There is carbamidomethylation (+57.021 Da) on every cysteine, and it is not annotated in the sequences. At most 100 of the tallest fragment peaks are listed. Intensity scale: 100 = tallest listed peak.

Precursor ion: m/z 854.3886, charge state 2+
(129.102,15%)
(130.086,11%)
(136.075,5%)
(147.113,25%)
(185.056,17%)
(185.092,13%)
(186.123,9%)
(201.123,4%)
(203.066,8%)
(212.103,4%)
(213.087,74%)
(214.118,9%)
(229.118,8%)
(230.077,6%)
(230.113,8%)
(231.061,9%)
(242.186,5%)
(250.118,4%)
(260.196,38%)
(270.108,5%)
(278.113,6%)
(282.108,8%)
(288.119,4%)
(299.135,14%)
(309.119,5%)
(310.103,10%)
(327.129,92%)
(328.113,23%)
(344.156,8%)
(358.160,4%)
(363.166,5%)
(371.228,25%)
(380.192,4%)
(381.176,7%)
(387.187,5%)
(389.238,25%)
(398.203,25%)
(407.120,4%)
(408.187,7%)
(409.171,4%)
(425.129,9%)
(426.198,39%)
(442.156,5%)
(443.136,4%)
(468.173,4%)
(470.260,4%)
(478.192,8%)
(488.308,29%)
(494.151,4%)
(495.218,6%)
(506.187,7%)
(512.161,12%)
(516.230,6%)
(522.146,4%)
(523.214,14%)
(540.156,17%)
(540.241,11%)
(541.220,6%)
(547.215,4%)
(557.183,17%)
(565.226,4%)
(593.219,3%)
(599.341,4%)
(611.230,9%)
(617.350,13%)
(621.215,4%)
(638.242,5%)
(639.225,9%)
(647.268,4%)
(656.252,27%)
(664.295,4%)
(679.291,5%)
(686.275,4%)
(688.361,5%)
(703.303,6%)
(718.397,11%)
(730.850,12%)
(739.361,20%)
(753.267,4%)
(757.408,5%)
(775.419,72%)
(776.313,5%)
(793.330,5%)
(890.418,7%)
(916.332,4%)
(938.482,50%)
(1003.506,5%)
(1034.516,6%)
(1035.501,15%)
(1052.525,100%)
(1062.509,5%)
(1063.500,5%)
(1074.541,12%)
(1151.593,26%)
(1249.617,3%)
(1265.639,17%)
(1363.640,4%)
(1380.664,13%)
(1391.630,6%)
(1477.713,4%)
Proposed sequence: DDPDNVNYGTEVELK
ID confidence: 0.99
Theoretical neutral mass: 1706.7635 Da | Mass error: -0.5 ppm | Explained intensity: 77% | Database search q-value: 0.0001 | Protein's organism: Coprothermobacter proteolyticus | Measured neutral mass: 1706.763 Da | Order taken from the database: none
Annotated peaks: 1052.525 is y9 | 327.129 is internal PDN | 213.087 is internal DP | 775.419 is y7 | 938.482 is y8 | 426.198 is internal PDNV | 260.196 is y2 | 488.308 is y4 | 656.252 is b6 | 1151.593 is y10 | 371.228 is y3-H2O | 147.113 is y1 | 389.238 is y3 | 328.113 is b3 | 739.361 is y13++ | 557.183 is b5 | 540.156 is b5-NH3 | 1265.639 is y11 | 1035.501 is y9-NH3 | 129.102 is y1-H2O | 617.350 is y5 | 185.092 is internal DP-CO | 1380.664 is y12 | 730.850 is y13-NH3++ | 540.241 is internal PDNVN | 718.397 is y6 | 130.086 is y1-NH3 | 310.103 is b3-H2O | 639.225 is b6-NH3 | 231.061 is b2 | 425.129 is b4-H2O | 186.123 is internal NV-CO | 214.118 is internal NV | 203.066 is a2 | 229.118 is internal EV | 278.113 is internal NY | 703.303 is internal PDNVNY | 230.077 is internal DN | 1034.516 is y9-H2O | 136.075 is imm Y | 638.242 is b6-H2O | 270.108 is internal GTE-H2O | 757.408 is y7-H2O | 442.156 is internal DPDN | 387.187 is internal GTEV | 242.186 is y2-H2O | 753.267 is b7-NH3 | 1363.640 is y12-NH3 | 443.136 is b4 | 358.160 is internal EVE | 288.119 is internal GTE | 1477.713 is y13 | 250.118 is internal NY-CO | 916.332 is b8-NH3 | 201.123 is internal EV-CO | 599.341 is y5-H2O

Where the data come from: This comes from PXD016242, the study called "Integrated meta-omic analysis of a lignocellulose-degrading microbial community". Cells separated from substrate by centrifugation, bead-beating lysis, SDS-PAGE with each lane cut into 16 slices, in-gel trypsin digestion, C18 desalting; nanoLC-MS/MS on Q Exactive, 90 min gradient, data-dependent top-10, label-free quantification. For digestion, trypsin was used. Mass spectrometer Q Exactive, fragmentation HCD.